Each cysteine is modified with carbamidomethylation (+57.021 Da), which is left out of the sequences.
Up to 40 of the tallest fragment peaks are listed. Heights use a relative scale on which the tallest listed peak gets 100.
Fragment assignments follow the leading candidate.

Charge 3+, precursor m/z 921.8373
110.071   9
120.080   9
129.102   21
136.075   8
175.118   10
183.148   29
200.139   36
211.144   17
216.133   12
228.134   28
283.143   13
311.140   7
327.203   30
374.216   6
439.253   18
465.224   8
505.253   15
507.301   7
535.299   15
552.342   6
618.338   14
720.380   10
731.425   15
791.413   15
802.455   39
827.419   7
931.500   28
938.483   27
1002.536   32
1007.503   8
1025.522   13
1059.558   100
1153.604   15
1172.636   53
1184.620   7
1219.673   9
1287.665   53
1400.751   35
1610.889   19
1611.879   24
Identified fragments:
ion	m/z
y1 +R	175.118
y3 +QA	374.216
y4 +M	505.253
y5 +I	618.338
y6 +L	731.425
y7 +A	802.455
y8 +E	931.500
y9 +A	1002.536
y10 +G	1059.558
y11 +L	1172.636
y12 +D	1287.665
y13 +L	1400.751
y15 +PI	1610.889
b2 +NL	228.134
b3 +V	327.203
b5 +AH	535.299
b7 +GQ	720.380
b8 +A	791.413
b9 +F	938.483
b10 +S	1025.522
b11 +K	1153.604
b10-H2O	1007.503
a2	200.139
a5	507.301
int(PI-CO)	183.148
int(PI)	211.144
int(SK)	216.133
int(PILD)	439.253
int(PILDL)	552.342
Imm-H	110.071
Imm-F	120.080
y15+i	1611.879
Candidates, best first:
  NLVAHGQAFSKPILDLGAEALIMQAR (99%)
Elemental formula: C123H203N35O35S
Precursor error: -0.0 ppm
Neutral mass: 2762.490 Da
Order not fixed by the main ion series: N1-L2, A4-H5, G6-Q7, P12-I13, Q24-A25

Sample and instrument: Digested with trypsin. Instrument: Orbitrap Fusion Lumos.